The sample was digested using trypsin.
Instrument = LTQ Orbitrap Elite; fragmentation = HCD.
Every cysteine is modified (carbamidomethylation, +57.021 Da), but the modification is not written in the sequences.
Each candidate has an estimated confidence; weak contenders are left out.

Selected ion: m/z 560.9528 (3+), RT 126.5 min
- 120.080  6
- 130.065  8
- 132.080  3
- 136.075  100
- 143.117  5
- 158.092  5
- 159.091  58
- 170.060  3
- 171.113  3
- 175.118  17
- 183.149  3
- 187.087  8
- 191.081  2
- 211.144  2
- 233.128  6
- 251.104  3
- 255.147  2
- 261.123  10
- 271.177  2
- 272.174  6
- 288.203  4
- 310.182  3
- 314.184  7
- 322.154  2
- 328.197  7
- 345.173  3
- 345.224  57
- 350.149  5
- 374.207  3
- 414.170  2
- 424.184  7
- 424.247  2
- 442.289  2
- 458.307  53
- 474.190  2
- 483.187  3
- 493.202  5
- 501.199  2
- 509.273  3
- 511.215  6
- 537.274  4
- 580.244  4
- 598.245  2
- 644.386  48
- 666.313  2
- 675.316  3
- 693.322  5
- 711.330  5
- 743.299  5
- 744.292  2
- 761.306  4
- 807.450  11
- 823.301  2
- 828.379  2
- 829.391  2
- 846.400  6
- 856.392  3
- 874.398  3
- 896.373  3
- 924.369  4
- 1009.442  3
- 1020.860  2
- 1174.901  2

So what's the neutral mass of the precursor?
First m/z − 1.00728, then × 3: 1679.837 Da.

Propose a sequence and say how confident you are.
LPYYSSYYWIGIR
Estimated probability: 99%

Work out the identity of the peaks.
175.118 → y1+
288.203 → y2+
345.224 → y3+
458.307 → y4+
644.386 → y5+
807.450 → y6+
211.144 → b2+
374.207 → b3+
537.274 → b4+
711.330 → b6+
874.398 → b7+
158.092 → y1-NH3+
271.177 → y2-NH3+
328.197 → y3-NH3+
314.184 → y5-NH3++
693.322 → b6-H2O+
856.392 → b7-H2O+
183.149 → a2+
509.273 → a4+
846.400 → a7+
143.117 → int(IG-CO)
171.113 → int(IG)
233.128 → int(PY-CO)
251.104 → int(YS)
261.123 → int(PY)
322.154 → int(YW-CO)
350.149 → int(YW)
424.184 → int(PYY)
501.199 → int(YYSS)
511.215 → int(PYYS)
136.075 → immonium Y
159.091 → immonium W

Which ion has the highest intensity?
The ion at m/z 136.075 is immonium Y, corresponding to the immonium ion of tyrosine.